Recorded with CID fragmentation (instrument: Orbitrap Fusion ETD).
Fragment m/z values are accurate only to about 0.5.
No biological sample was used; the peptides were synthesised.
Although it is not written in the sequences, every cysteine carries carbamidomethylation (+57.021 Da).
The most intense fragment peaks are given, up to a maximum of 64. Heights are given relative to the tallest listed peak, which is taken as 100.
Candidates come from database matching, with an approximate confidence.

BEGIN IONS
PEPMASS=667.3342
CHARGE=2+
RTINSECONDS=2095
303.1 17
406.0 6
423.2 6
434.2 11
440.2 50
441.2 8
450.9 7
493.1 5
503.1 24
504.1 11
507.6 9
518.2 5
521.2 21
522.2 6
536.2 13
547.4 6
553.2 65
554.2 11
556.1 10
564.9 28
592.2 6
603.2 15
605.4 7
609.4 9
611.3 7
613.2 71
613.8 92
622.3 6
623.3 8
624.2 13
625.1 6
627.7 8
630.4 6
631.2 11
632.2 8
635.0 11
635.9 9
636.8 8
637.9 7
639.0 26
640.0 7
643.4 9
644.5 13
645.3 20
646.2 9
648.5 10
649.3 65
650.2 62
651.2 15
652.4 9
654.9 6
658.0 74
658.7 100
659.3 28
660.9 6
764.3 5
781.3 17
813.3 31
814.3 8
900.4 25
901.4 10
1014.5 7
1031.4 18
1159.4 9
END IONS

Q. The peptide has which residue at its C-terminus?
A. Arginine, i.e. R.

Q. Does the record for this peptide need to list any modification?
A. Yes, namely acetylation on the N-terminus.

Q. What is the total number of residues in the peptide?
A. It contains 10 residues.

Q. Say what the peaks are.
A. 303.1 [y2]; 440.2 [y3]; 553.2 [y4]; 813.3 [y6]; 900.4 [y7]; 450.9 [y7 2+]; 564.9 [y9 2+]; 434.2 [b3]; 521.2 [b4]; 781.3 [b6]; 1031.4 [b8]; 1159.4 [b9]; 423.2 [y3-NH3]; 536.2 [y4-NH3]; 649.3 [y5-NH3]; 503.1 [b4-H2O]; 764.3 [b6-NH3]; 406.0 [a3]; 493.1 [a4]; 658.7 [p-H2O 2+]; 441.2 [y3 isotope]; 522.2 [b4 isotope]; 554.2 [y4 isotope]; 814.3 [y6 isotope]; 901.4 [y7 isotope]

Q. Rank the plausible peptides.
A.
1) (ac)-YNNSFILHQR, strong, 90%

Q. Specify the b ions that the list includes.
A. b3, b4, b6, b8 and b9.

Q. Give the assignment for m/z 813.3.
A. m/z 813.3 is labelled y6, which refers to the last 6 residues (FILHQR), charge 1+.

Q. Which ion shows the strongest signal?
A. m/z 658.7 is identified as p-H2O 2+, representing the whole peptide after loss of water.